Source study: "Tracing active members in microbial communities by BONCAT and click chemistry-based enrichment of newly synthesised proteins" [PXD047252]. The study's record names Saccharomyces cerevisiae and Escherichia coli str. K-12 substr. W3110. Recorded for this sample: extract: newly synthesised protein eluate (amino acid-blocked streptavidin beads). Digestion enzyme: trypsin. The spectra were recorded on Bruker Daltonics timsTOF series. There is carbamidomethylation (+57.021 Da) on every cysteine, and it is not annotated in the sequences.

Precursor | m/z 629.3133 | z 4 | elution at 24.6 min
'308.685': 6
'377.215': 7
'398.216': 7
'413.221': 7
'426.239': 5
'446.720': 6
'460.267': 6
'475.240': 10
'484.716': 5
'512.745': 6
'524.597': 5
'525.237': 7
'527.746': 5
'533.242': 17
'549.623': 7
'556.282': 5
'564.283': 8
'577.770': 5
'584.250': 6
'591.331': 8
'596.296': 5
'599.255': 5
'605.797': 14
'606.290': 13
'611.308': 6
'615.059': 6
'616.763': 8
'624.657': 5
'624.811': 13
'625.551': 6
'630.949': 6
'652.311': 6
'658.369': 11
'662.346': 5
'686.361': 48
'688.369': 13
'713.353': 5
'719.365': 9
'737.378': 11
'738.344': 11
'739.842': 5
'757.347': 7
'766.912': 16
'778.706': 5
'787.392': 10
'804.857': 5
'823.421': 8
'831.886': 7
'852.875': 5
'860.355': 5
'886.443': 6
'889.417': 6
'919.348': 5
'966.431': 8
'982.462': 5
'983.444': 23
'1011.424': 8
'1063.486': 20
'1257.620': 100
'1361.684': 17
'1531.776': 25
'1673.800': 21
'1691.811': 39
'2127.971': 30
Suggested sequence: (carb)-IRFPEHCGIGIKPCSEEGTKR (prob. 85%)
Formula: C106H172N34O33S2; Calculated monoisotopic mass: 2513.2267 Da; Precursor error: -1.1 ppm; Matched intensity: 52%; Protein match: Isocitrate dehydrogenase [NADP] (icd, P08200); Location: 188-208
Fragment assignments:
1257.620 precursor^2+
686.361 b5
1691.811 y15
1531.776 y14
983.444 b7
1673.800 y15-18
1063.486 y9
1361.684 y12
605.797 b10^2+
624.811 precursor-18^4+
658.369 a5
719.365 y6
966.431 y8
823.421 b6
889.417 b15-18^2+
460.267 b3
662.346 b11^2+
596.296 y10^2+